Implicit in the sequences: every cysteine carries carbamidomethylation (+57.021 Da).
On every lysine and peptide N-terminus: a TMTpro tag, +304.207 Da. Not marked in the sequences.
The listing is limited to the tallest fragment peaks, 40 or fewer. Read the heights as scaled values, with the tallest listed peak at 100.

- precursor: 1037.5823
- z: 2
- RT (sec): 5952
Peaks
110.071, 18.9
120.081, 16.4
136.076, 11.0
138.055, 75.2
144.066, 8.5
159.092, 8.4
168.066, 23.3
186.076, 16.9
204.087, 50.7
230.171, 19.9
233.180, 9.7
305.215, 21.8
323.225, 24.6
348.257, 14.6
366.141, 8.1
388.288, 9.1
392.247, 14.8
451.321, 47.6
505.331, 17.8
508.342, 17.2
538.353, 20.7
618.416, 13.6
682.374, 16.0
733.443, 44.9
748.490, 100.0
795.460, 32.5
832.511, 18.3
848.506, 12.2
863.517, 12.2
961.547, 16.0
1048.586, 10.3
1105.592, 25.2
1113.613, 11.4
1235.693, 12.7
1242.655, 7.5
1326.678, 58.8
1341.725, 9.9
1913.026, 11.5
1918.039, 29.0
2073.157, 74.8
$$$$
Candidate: SLLDVESYDPLSK
ID confidence: 0.99
Mods: only the fixed ones
Chemical formula: C81[13C]14H154N16[15N]4O30
Calculated monoisotopic mass: 2073.1491 Da
Precursor mass error: +0.5 ppm
Explained intensity: 45%
Backbone bonds with an ion: 11 of 12
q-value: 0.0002
Protein's organism: Rattus norvegicus
Order not fixed by the main ion series: P10-L11
Marked peaks:
  136.076 Y immonium
  305.215 whole tag
  392.247 b1+
  451.321 y1+
  505.331 b2+
  538.353 y2+
  618.416 b3+
  733.443 b4+
  748.490 y4+
  832.511 b5+
  863.517 y5+
  961.547 b6+
  1048.586 b7+
  1113.613 y7+
  1242.655 y8+
  1326.678 b9+
  1341.725 y9+

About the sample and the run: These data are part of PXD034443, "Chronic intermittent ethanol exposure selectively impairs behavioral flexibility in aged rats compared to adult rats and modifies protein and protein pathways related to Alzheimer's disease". Species sampled: Rattus norvegicus. Sample conditions: material: hippocampus; time: young adult (8 weeks old at start); tmt mix: ethanol gavage and water gavage rats; fraction: 3. Proteolytic enzyme: trypsin. The experiment used Q Exactive HF as its mass spectrometer.